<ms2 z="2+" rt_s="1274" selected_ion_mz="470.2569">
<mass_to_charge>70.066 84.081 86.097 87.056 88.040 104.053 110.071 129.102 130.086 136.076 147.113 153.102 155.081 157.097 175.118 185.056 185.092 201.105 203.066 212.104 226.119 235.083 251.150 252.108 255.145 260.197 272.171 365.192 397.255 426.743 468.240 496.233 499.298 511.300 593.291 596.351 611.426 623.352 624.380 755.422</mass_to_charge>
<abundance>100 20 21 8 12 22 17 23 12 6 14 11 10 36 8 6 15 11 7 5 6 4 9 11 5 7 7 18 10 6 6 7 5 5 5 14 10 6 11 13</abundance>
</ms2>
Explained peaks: 147.113 = y1 +K, 260.197 = y2 +L, 397.255 = y3 +H, 511.300 = y4 +N, 624.380 = y5 +L, 755.422 = y6 +M, 426.743 = y7^2+ +P, 185.092 = b2 +SP, 129.102 = y1-18, 130.086 = y1-17, 157.097 = a2, 251.150 = HL internal, 252.108 = NH internal, 365.192 = LNH internal, 496.233 = MLNH internal, 70.066 = P immonium, 84.081 = K-17 immonium, 86.097 = L/I immonium, 87.056 = N immonium, 104.053 = M immonium, 110.071 = H immonium
Peptide matches:
1. SPMLNHLK [99%]
Mods: none
Calculated mass: 938.5008 Da
Error: -1.6 ppm
Backbone bonds with an ion: 7 of 7
Residues the ladder does not order: none

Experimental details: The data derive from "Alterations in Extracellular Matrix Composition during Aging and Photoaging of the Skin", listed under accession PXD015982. This one is from Homo sapiens. The digest was prepared with trypsin. Acquired on LTQ Orbitrap Velos.